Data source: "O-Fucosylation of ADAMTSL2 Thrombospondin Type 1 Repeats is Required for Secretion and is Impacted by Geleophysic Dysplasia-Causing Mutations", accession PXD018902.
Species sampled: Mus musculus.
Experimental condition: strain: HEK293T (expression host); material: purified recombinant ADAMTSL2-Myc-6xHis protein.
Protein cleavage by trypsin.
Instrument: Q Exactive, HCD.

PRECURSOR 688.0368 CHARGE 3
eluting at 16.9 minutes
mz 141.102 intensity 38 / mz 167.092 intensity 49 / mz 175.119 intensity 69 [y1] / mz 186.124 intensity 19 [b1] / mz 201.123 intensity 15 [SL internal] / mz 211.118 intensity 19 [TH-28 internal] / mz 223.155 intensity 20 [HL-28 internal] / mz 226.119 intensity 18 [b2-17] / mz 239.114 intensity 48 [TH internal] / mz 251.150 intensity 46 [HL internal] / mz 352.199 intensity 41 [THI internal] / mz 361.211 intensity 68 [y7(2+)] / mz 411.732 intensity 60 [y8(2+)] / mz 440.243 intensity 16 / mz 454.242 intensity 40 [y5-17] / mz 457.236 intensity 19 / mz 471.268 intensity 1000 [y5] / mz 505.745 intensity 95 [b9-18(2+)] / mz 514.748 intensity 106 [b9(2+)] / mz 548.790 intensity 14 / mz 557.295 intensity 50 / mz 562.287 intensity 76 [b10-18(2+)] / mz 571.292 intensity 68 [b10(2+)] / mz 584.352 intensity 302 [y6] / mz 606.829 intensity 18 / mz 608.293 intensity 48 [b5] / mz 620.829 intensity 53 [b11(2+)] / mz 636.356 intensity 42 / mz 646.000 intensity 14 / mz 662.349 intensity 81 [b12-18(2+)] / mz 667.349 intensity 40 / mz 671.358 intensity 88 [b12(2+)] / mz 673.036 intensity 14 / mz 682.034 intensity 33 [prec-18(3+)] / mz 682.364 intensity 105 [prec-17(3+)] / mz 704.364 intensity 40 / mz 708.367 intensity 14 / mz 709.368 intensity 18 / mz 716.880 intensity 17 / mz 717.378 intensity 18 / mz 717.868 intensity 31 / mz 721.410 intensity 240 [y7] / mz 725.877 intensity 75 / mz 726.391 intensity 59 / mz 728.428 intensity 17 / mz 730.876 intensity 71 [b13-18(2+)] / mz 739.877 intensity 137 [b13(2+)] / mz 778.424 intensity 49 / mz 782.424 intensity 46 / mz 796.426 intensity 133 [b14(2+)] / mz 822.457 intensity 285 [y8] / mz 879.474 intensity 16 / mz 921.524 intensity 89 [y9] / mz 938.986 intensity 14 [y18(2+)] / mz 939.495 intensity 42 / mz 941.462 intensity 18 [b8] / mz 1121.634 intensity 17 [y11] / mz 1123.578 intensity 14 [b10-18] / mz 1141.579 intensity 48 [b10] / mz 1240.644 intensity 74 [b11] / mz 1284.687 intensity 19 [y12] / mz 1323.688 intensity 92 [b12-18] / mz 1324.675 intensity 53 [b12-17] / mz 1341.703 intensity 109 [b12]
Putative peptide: [Carbamidomethyl]-KGNNHLGYSLVTHIPAGAR - 45% / K[Carbamidomethyl]GNNHLGYSLVTHIPAGAR - 25%
Too few site-determining ions to place the modification firmly.
Neutral mass: 2061.089 Da